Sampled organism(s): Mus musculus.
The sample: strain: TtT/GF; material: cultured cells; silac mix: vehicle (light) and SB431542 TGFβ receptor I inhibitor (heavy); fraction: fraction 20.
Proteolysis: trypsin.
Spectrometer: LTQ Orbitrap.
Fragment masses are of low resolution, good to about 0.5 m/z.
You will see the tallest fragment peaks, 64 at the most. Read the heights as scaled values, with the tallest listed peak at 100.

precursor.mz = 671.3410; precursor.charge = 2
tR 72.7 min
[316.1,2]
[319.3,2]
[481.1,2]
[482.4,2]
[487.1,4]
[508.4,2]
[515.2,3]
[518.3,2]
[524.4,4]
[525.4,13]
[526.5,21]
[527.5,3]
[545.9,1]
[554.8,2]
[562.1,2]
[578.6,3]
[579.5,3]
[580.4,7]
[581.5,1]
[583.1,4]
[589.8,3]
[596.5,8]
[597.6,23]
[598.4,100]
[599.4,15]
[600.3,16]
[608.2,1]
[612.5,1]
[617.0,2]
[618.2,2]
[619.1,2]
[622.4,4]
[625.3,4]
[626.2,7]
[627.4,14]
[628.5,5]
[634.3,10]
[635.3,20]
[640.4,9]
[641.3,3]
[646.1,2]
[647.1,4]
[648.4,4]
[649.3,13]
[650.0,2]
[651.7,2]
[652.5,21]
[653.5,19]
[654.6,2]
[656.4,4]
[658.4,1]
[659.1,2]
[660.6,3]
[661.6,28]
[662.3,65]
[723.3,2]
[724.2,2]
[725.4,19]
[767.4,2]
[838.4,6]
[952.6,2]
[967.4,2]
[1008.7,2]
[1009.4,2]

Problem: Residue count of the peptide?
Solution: Residue count: 12.

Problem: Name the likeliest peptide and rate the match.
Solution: QGFGNLPIC[Carbamidomethyl]MAK[Label:13C(6)]
Reliability: 99%

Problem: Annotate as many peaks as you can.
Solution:
487.1,b(5)-17
515.2,y(4)
600.3,b(6)-17
662.3,precursor-18^2
725.4,y(6)
838.4,y(7)
952.6,y(8)
1009.4,y(9)

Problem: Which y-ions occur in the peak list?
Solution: y4, y6, y7, y8 and y9.